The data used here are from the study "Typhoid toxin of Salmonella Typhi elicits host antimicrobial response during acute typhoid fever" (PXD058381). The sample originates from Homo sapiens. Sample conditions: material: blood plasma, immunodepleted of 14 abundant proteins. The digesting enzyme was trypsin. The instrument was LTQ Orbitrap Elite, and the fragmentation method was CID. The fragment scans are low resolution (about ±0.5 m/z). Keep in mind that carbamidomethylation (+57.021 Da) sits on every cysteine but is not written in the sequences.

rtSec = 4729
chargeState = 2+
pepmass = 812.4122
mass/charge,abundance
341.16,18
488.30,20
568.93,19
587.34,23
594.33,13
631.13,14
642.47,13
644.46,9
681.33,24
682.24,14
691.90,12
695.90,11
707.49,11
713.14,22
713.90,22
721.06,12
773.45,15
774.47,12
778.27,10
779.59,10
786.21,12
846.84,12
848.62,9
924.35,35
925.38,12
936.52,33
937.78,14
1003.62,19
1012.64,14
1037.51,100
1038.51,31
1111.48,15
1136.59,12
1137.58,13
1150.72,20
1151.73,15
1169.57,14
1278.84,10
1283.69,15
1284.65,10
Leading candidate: [Formyl]-NVVFVIDKSGSMSGR
Confidence: 90%
Alternatives: nothing close
Theoretical neutral mass: 1622.8086 Da
Precursor error: +0.7 ppm
Intensity explained: 51%
Bond coverage: 7 of 14
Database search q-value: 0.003
Organism: Homo sapiens
Explained peaks: 594.33 y6, 681.33 y7, 924.35 y9, 1037.51 y10, 1136.59 y11, 568.93 y11^2, 1283.69 y12, 642.47 y12^2, 691.90 y13^2, 341.16 b3, 488.30 b4, 587.34 b5, 1012.64 b9-H2O, 925.38 y9 M+1, 1038.51 y10 M+1, 1284.65 y12 M+1